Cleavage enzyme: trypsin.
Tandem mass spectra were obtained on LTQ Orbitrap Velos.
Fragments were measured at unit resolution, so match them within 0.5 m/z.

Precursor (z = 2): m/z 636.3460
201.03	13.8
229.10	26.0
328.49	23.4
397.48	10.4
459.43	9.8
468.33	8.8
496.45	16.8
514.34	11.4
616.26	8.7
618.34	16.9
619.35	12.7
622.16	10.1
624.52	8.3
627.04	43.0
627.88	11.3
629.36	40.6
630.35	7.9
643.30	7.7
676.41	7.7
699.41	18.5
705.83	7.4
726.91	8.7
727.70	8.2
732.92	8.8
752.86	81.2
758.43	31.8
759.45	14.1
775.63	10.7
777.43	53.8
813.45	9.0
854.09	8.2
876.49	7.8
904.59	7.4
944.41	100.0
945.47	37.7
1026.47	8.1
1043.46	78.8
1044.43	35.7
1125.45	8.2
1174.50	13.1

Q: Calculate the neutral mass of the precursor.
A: 1270.677 Da. Working: subtract the proton mass 1.00728 from the m/z, then multiply by 2.

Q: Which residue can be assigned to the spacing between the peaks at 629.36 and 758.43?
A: The residue mass of glutamate (E) is 129.04, which matches the gap of 129.07.

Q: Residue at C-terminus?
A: Lysine, written K.

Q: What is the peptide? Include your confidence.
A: PMVWEGLNVVK - 99%

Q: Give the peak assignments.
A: y8 at 944.41; y9 at 1043.46; parent-H2O++ at 627.04; y6 at 629.36; y8 iso1 at 945.47; y9 iso1 at 1044.43; y7 at 758.43; b2 at 229.10; y7 iso1 at 759.45; a2 at 201.03; y10 at 1174.50; b4 at 514.34; y4 at 459.43; b7 at 813.45; b10 at 1125.45; b9 at 1026.47; y6 iso1 at 630.35; b5 at 643.30

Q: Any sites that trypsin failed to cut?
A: Missed cleavages: none.

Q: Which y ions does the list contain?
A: y4, y6, y7, y8, y9 and y10.